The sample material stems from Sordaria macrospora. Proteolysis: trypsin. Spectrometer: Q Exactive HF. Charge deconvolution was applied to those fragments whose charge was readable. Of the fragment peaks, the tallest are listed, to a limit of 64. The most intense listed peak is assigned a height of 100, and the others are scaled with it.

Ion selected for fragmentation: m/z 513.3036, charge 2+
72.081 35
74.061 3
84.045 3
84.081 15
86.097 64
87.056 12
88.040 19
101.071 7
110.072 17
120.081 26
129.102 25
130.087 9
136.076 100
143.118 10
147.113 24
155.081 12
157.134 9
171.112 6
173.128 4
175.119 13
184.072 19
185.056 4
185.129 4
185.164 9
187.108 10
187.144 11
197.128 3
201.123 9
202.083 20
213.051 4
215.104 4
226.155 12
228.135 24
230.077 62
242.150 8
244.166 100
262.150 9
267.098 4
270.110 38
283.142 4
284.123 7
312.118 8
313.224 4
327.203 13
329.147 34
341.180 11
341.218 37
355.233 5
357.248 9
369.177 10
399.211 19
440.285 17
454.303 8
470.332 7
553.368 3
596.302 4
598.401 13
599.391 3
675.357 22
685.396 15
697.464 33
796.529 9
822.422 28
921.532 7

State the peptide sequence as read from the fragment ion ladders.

From precursor m/z 513.3036 and charge 2+, the neutral mass comes to 1024.593 Da.

Beginning at water plus a proton (19.018), read the y ions from the C-terminus:
y1 147.113: +128.095 = K
y2 244.166: +97.053 = P
y3 357.248: +113.082 = L/I
y4 470.332: +113.084 = L/I
y5 598.401: +128.069 = Q
y6 697.464: +99.063 = V
y7 796.529: +99.065 = V
Beyond the last y ion, up to the whole peptide (MH+): 229.07 = a gap that could be D + N

Here is the b series, read from the N-terminus and starting from a proton (1.007):
b2 230.077: +229.070 = a gap that could be D + N
b3 329.147: +99.070 = V

Putting the steps together: {229.070}VVQLLPK. This is not a full sequence. L is written for L/I.

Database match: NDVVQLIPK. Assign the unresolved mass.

229.070 Da is ND, whose residues add up to 229.070.
Total: 1024.592 Da calculated, 1024.593 Da from the precursor.

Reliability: 0.99
Peak assignments: 147.113 (y1), 244.166 (y2), 357.248 (y3), 470.332 (y4), 598.401 (y5), 697.464 (y6), 796.529 (y7), 230.077 (b2), 329.147 (b3), 129.102 (y1-H2O), 130.087 (y1-NH3), 226.155 (y2-H2O), 213.051 (b2-NH3), 312.118 (b3-NH3), 87.056 (a1), 202.083 (a2), 187.108 (DV-CO internal), 215.104 (DV internal), 228.135 (VQ internal), 242.150 (QL internal), 327.203 (VVQ internal), 341.218 (VQL internal), 355.233 (QLI internal), 440.285 (VVQL internal), 454.303 (VQLI internal), 72.081 (imm. V), 84.045 (imm. Q-NH3), 84.081 (imm. K-NH3), 86.097 (imm. L/I), 88.040 (imm. D), 101.071 (imm. Q)